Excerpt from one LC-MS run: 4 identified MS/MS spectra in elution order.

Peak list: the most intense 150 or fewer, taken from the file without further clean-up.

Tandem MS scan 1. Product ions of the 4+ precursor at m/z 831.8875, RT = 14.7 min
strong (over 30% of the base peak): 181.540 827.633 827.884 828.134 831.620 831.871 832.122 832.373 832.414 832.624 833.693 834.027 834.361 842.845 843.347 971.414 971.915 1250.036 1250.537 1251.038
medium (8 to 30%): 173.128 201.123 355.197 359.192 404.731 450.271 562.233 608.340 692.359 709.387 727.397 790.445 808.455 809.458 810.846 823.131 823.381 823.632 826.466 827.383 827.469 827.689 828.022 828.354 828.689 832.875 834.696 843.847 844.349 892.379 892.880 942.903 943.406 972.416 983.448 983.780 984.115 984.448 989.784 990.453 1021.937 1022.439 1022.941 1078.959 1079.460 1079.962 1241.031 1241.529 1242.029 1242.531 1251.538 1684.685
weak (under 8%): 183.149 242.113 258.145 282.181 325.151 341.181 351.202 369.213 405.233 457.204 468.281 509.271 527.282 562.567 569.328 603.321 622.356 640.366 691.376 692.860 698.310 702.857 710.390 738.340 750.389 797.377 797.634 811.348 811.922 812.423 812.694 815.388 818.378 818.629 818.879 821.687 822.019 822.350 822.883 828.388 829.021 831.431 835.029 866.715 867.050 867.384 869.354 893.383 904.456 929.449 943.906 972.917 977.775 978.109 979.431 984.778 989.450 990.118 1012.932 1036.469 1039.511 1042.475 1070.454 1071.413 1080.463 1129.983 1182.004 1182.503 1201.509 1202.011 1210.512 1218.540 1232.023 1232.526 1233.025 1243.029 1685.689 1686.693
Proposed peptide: TVGTPIASVPGSTNTGTVPGSEKDSDSM[Oxidation]ETEEK
Match confidence: 99%
Close rivals: none
Modifications: oxidation on M28
Share of listed intensity explained: 60%
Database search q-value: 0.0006
Protein: 26S proteasome non-ATPase regulatory subunit 1 (PSMD1, Q99460)
Fragment annotation: 173.128: a2 | 201.123: b2 | 242.113: internal PGS | 258.145: b3 | 282.181: internal PIA | 341.181: b4-H2O | 355.197: internal VGTP | 359.192: b4 | 369.213: internal GTPI | 457.204: internal PGSTN | 468.281: internal PIASV | 562.233: y15^3+ | 562.567: y15^3+ isotope | 569.328: b6 | 622.356: b7-H2O | 640.366: b7 | 709.387: b8-H2O | 710.390: b8-H2O isotope | 727.397: b8 | 808.455: b9-H2O | 809.458: b9-H2O isotope | 810.846: y15-CH4SO^2+ | 811.348: y15-CH4SO^2+ isotope | 826.466: b9 | 827.383: precursor-H2O^4+ | 827.469: b9 isotope | 827.633: precursor-NH3^4+ | 827.884: precursor-NH3^4+ isotope | 828.134: precursor-NH3^4+ 2nd isotope | 828.388: precursor-NH3^4+ 3rd isotope | 833.693: y24^3+ | 834.027: y24^3+ isotope | 834.361: y24^3+ 2nd isotope | 834.696: y24^3+ 3rd isotope | 842.845: y15^2+ | 843.347: y15^2+ isotope | 843.847: y15^2+ 2nd isotope | 844.349: y15^2+ 3rd isotope | 866.715: y25^3+ | 867.050: y25^3+ isotope | 867.384: y25^3+ 2nd isotope | 869.354: y7 | 892.379: y16^2+ | 892.880: y16^2+ isotope | 893.383: y16^2+ 2nd isotope | 942.903: y17^2+ | 943.406: y17^2+ isotope | 943.906: y17^2+ 2nd isotope | 971.414: y18^2+ | 971.915: y18^2+ isotope | 972.416: y18^2+ 2nd isotope | 972.917: y18^2+ 3rd isotope | 989.450: y29^3+ | 989.784: y29^3+ isotope | 990.118: y29^3+ 2nd isotope | 990.453: y29^3+ 3rd isotope | 1012.932: y19-H2O^2+ | 1021.937: y19^2+ | 1022.439: y19^2+ isotope | 1022.941: y19^2+ 2nd isotope | 1070.454: y20-NH3^2+ | 1071.413: y9 | 1078.959: y20^2+ | 1079.460: y20^2+ isotope | 1079.962: y20^2+ 2nd isotope | 1080.463: y20^2+ 3rd isotope | 1201.509: y23^2+ | 1202.011: y23^2+ isotope | 1241.031: y24-H2O^2+ | 1241.529: y24-H2O^2+ isotope | 1242.029: y24-H2O^2+ 2nd isotope | 1242.531: y24-H2O^2+ 3rd isotope | 1250.036: y24^2+ | 1250.537: y11-CH4SO | 1251.538: y11-CH4SO isotope | 1684.685: y15 | 1685.689: y15 isotope | 1686.693: y15 2nd isotope

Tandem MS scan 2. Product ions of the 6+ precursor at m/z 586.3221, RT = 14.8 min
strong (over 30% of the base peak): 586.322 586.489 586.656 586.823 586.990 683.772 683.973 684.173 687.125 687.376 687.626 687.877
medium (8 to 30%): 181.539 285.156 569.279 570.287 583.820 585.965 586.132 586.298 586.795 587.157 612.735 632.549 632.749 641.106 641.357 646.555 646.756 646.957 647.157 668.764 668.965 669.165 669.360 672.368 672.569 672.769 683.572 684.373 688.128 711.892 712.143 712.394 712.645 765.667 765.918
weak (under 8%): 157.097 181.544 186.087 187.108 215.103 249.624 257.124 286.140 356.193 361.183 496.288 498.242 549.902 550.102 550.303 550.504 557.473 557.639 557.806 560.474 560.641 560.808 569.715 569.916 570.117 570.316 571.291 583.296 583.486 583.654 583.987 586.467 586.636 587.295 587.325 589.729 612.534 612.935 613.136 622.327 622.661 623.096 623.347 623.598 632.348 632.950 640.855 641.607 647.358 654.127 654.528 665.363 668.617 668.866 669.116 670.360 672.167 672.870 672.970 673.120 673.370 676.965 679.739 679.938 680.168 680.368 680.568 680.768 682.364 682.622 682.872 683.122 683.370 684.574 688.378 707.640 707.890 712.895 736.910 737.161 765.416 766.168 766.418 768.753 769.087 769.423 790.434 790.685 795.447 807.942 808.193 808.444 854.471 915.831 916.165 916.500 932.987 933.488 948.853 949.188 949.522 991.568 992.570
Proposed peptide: VGQAVDVVGQAGKPKTITGFQTHTTPVLLAHGER
Match confidence: 90%
Close rivals: none
Modifications: none
Share of listed intensity explained: 33%
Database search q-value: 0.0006
Protein: 26S proteasome non-ATPase regulatory subunit 2 (PSMD2, Q13200)
Fragment annotation: 157.097: b2 | 249.624: y4^2+ | 285.156: b3 | 356.193: b4 | 361.183: y3 | 496.288: y9^2+ | 498.242: y4 | 569.279: y5 | 570.287: b6 | 571.291: b6 isotope | 583.486: precursor-NH3^6+ | 583.654: precursor-NH3^6+ isotope | 583.820: precursor-NH3^6+ 2nd isotope | 583.987: precursor-NH3^6+ 3rd isotope | 586.322: precursor^6+ | 586.489: precursor^6+ isotope | 586.656: precursor^6+ 2nd isotope | 586.823: precursor^6+ 3rd isotope | 622.327: y17^3+ | 622.661: y17^3+ isotope | 641.357: a7 | 669.360: b7 | 670.360: b7 isotope | 682.364: y6 | 768.753: y21^3+ | 769.087: y21^3+ isotope | 769.423: y21^3+ 2nd isotope | 795.447: y7 | 915.831: y26^3+ | 916.165: y26^3+ isotope | 916.500: y26^3+ 2nd isotope | 932.987: y17^2+ | 933.488: y17^2+ isotope | 948.853: y27^3+ | 949.188: y27^3+ isotope | 949.522: y27^3+ 2nd isotope | 991.568: y9 | 992.570: y9 isotope

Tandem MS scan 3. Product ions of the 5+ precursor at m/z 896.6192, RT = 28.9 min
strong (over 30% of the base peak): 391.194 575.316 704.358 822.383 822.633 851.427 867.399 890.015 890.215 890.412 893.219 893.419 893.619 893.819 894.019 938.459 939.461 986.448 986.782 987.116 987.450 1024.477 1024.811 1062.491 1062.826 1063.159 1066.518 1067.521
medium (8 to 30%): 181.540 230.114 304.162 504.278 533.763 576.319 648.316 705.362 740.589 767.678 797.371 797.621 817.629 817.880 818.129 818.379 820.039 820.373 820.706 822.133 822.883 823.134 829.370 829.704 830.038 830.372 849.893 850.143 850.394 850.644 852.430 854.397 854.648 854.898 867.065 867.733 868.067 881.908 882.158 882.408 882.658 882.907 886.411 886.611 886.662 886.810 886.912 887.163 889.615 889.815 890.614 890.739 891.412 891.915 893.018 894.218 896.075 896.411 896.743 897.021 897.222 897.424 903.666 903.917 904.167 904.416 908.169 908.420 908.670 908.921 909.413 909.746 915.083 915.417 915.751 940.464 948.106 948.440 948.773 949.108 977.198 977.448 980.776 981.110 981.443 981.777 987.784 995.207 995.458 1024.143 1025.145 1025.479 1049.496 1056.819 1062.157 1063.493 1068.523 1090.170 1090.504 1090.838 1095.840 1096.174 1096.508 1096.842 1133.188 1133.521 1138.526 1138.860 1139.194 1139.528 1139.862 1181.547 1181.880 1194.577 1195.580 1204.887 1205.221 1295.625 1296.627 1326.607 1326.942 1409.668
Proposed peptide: QTGRPEM[Oxidation]VVGWYHSHPGFGC[Carbamidomethyl]WLSGVDINTQQSFEALSER
Match confidence: 85%
Close rivals: none
Modifications: oxidation on M7 and carbamidomethylation on C20
Share of listed intensity explained: 61%
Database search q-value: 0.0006
Protein: 26S proteasome non-ATPase regulatory subunit 14 (PSMD14, O00487)
Fragment annotation: 230.114: b2 | 304.162: y2 | 391.194: y3 | 504.278: y4 | 533.763: y9^2+ | 575.316: y5 | 576.319: y5 isotope | 648.316: y11^2+ | 704.358: y6 | 705.362: y6 isotope | 829.370: b21^3+ | 829.704: b21^3+ isotope | 830.038: b21^3+ 2nd isotope | 830.372: b21^3+ 3rd isotope | 851.427: y7 | 852.430: y7 isotope | 867.065: b22^3+ | 867.399: b22^3+ isotope | 867.733: b22^3+ 2nd isotope | 868.067: b22^3+ 3rd isotope | 882.408: b15-H2O^2+ | 882.907: b15-H2O^2+ isotope | 893.018: precursor-H2O^5+ | 893.219: precursor-NH3^5+ | 893.419: precursor-NH3^5+ isotope | 893.619: precursor-NH3^5+ 2nd isotope | 893.819: precursor-NH3^5+ 3rd isotope | 915.083: b24^3+ | 915.417: b24^3+ isotope | 915.751: b24^3+ 2nd isotope | 938.459: y8 | 939.461: y8 isotope | 940.464: y8 2nd isotope | 948.106: b25^3+ | 948.440: b25^3+ isotope | 948.773: b25^3+ 2nd isotope | 949.108: b25^3+ 3rd isotope | 986.448: b26^3+ | 986.782: b26^3+ isotope | 987.116: b26^3+ 2nd isotope | 987.450: b26^3+ 3rd isotope | 1024.143: b27^3+ | 1024.477: b27^3+ isotope | 1024.811: b27^3+ 2nd isotope | 1025.145: b27^3+ 3rd isotope | 1049.496: y9-NH3 | 1062.157: b28^3+ | 1062.491: b28^3+ isotope | 1062.826: b28^3+ 2nd isotope | 1063.159: b28^3+ 3rd isotope | 1066.518: y9 | 1067.521: y9 isotope | 1068.523: y9 2nd isotope | 1095.840: b29^3+ | 1096.174: b29^3+ isotope | 1096.508: b29^3+ 2nd isotope | 1096.842: b29^3+ 3rd isotope | 1138.526: b30^3+ | 1138.860: b30^3+ isotope | 1139.194: b30^3+ 2nd isotope | 1139.528: b30^3+ 3rd isotope | 1194.577: y10 | 1195.580: y10 isotope | 1295.625: y11 | 1296.627: y11 isotope | 1409.668: y12

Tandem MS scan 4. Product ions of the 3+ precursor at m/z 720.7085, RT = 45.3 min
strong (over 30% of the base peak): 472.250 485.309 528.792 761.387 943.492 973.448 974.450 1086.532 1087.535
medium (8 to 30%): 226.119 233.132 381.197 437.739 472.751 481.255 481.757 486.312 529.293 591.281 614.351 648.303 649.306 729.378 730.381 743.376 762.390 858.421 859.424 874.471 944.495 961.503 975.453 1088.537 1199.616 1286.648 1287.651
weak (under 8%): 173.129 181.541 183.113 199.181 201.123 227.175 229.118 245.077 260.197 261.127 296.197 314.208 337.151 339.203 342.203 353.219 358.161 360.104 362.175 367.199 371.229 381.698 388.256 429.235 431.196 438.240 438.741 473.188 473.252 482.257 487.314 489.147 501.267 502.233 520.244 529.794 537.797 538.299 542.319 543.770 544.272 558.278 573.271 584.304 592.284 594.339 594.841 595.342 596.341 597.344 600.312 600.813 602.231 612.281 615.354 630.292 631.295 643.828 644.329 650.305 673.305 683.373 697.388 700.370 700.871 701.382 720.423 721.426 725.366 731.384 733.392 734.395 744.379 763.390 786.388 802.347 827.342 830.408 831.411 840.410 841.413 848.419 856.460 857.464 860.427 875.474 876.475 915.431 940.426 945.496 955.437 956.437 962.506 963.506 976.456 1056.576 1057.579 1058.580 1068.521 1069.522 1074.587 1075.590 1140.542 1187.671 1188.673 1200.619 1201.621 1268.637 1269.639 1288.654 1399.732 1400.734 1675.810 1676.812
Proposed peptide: M[Oxidation]ITSAAGIISLLDEDEPQLK
Match confidence: 99%
Close rivals: none
Modifications: oxidation on M1
Share of listed intensity explained: 79%
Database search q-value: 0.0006
Protein: 26S proteasome non-ATPase regulatory subunit 1 (PSMD1, Q99460)
Fragment annotation: 173.129: internal IS-CO | 183.113: internal IS-H2O | 199.181: internal II-CO | 201.123: internal IS | 226.119: internal PQ | 227.175: internal II | 229.118: internal LD | 233.132: a2 | 245.077: internal DE | 260.197: y2 | 261.127: b2 | 296.197: internal IIS-H2O | 314.208: internal IIS | 339.203: internal PQL | 342.203: internal LLD | 358.161: internal LDE | 360.104: internal DED | 362.175: b3 | 371.229: y3-NH3 | 388.256: y3 | 429.235: internal SLLD | 431.196: b4-H2O | 473.188: internal LDED | 485.309: y4 | 486.312: y4 isotope | 487.314: y4 2nd isotope | 489.147: internal DEDE | 502.233: b5-H2O | 520.244: b5 | 543.770: y9^2+ | 544.272: y9^2+ isotope | 573.271: b6-H2O | 584.304: b7-CH4SO | 591.281: b6 | 592.284: b6 isotope | 596.341: y5-H2O | 597.344: y5-H2O isotope | 600.312: y10^2+ | 600.813: y10^2+ isotope | 614.351: y5 | 615.354: y5 isotope | 630.292: b7-H2O | 631.295: b7-H2O isotope | 643.828: y11^2+ | 644.329: y11^2+ isotope | 648.303: b7 | 649.306: b7 isotope | 650.305: b7 2nd isotope | 697.388: b8-CH4SO | 700.370: y12^2+ | 700.871: y12^2+ isotope | 729.378: y6 | 730.381: y6 isotope | 731.384: y6 2nd isotope | 733.392: a8 | 734.395: a8 isotope | 743.376: b8-H2O | 744.379: b8-H2O isotope | 761.387: b8 | 762.390: b8 isotope | 763.390: b8 2nd isotope | 840.410: y7-H2O | 841.413: y7-H2O isotope | 856.460: y16^2+ | 858.421: y7 | 859.424: y7 isotope | 860.427: y7 2nd isotope | 874.471: b9 | 875.474: b9 isotope | 876.475: b9 2nd isotope | 943.492: b10-H2O | 944.495: b10-H2O isotope | 945.496: b10-H2O 2nd isotope | 955.437: y8-H2O | 956.437: y8-H2O isotope | 961.503: b10 | 962.506: b10 isotope | 963.506: b10 2nd isotope | 973.448: y8 | 974.450: y8 isotope | 975.453: y8 2nd isotope | 976.456: y8 3rd isotope | 1056.576: b11-H2O | 1057.579: b11-H2O isotope | 1058.580: b11-H2O 2nd isotope | 1068.521: y9-H2O | 1069.522: y9-H2O isotope | 1074.587: b11 | 1075.590: b11 isotope | 1086.532: y9 | 1087.535: y9 isotope | 1088.537: y9 2nd isotope | 1187.671: b12 | 1188.673: b12 isotope | 1199.616: y10 | 1200.619: y10 isotope | 1201.621: y10 2nd isotope | 1268.637: y11-H2O | 1269.639: y11-H2O isotope | 1286.648: y11 | 1287.651: y11 isotope | 1288.654: y11 2nd isotope | 1399.732: y12 | 1400.734: y12 isotope | 1675.810: b16 | 1676.812: b16 isotope

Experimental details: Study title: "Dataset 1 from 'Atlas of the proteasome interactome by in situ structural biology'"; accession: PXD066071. Derived from Homo sapiens. Recorded for this sample: treatment: in situ SDA crosslinking with UV; fraction: SEC fraction 5. Protease: trypsin. MS/MS acquired on Orbitrap Eclipse.